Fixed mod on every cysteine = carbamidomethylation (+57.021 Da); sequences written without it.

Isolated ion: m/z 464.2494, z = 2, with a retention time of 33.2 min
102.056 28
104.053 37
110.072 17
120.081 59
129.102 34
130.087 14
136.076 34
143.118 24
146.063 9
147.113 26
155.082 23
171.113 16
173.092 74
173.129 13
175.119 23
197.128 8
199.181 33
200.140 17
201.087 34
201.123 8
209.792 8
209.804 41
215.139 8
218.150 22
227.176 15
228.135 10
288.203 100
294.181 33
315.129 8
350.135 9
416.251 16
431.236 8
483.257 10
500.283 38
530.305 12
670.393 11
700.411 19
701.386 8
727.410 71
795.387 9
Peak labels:
  175.12 y1
  288.20 y2
  500.28 y4
  670.39 y6
  727.41 y7
  201.09 b2
  315.13 b4
  483.26 y4-17
  173.09 a2
  228.14 int GGL
  102.06 E immonium
Suggested sequence: AEGGLPDLR 99%
PTMs: none | Chemical formula: C39H66N12O14 | Theoretical neutral mass: 926.4821 Da | Share of listed intensity explained: 41% | Cleavages seen: 6 of 8 | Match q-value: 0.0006 | Observed mass: 926.484 Da | Order not shown by the fragments: A1-E2, P6-D7

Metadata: This sample is of Macrostomum lignano origin. Experimental condition: strain: DV1; material: tail tissue; extract: deglycosylated. Enzymatic digestion was performed using trypsin. Spectra from Q Exactive, fragmentation method HCD.